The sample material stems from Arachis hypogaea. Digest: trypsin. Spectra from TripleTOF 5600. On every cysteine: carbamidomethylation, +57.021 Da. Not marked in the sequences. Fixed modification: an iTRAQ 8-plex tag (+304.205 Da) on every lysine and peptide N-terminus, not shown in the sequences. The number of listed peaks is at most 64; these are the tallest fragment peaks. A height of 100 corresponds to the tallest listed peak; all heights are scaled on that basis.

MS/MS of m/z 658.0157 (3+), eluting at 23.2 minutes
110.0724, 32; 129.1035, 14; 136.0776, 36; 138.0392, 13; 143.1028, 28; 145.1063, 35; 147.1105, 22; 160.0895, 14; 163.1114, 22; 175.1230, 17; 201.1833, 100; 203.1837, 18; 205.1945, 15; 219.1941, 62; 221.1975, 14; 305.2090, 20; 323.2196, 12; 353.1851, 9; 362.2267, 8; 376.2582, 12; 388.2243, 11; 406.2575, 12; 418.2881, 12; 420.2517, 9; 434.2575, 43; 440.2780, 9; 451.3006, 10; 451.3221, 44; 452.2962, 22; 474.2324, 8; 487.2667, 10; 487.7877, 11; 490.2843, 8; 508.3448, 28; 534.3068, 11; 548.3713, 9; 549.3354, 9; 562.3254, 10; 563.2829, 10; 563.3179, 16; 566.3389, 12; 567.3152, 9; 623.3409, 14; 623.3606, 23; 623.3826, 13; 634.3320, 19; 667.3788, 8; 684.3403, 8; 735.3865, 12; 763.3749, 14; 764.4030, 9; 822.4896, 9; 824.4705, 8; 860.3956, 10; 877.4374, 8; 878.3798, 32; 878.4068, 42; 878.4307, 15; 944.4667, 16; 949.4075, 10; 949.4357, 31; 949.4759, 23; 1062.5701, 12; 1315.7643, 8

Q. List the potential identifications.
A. EEAEDAISSLDGK
Confidence in the match: 0.90

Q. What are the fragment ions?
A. a1 = 406.2575 | b1 = 434.2575 | y1 = 451.3221 | y2 = 508.3448 | y3 = 623.3606 | b3 = 634.3320 | a4 = 735.3865 | b4 = 763.3749 | b5-H2O = 860.3956 | b5 = 878.4068 | b6 = 949.4357